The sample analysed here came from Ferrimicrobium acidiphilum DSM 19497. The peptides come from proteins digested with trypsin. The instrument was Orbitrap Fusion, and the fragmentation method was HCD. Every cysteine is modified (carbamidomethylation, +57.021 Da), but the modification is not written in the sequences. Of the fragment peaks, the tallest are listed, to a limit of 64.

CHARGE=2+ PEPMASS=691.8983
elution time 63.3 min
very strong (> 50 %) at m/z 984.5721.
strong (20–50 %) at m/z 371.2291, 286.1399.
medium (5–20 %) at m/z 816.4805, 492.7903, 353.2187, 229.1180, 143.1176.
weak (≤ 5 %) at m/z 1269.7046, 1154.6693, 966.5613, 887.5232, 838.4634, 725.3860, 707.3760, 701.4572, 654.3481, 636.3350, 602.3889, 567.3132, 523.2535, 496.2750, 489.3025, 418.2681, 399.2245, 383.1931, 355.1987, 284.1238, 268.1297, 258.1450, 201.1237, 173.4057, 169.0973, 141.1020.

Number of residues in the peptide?
It has 14 residues.

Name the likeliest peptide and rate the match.
IDGIPADVLASALK
Chance of being right: 99%
Runners-up: n/a

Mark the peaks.
ion	m/z
y10	984.5721
b3	286.1399
a4	371.2291
y10^2+	492.7903
b2	229.1180
y8	816.4805
y12	1154.6693
y9	887.5232
b4	399.2245
y5	489.3025
y6	602.3889
y7	701.4572
DGIP internal	383.1931
y13	1269.7046
a3	258.1450
b6	567.3132
y4	418.2681
PAD internal	284.1238
b5	496.2750
a2	201.1237
y10-H2O	966.5613
PA-CO internal	141.1020
PA internal	169.0973
b3-H2O	268.1297

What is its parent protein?
Polyribonucleotide nucleotidyltransferase (pnp, A0A0D8FYI0), residues 532 to 545.

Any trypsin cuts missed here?
None.

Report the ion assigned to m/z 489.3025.
Ion: y5. m/z: 489.3025. Corresponds to the last 5 residues (ASALK), charge 1+.

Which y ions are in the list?
y4, y5, y6, y7, y8, y9, y10, y12 and y13.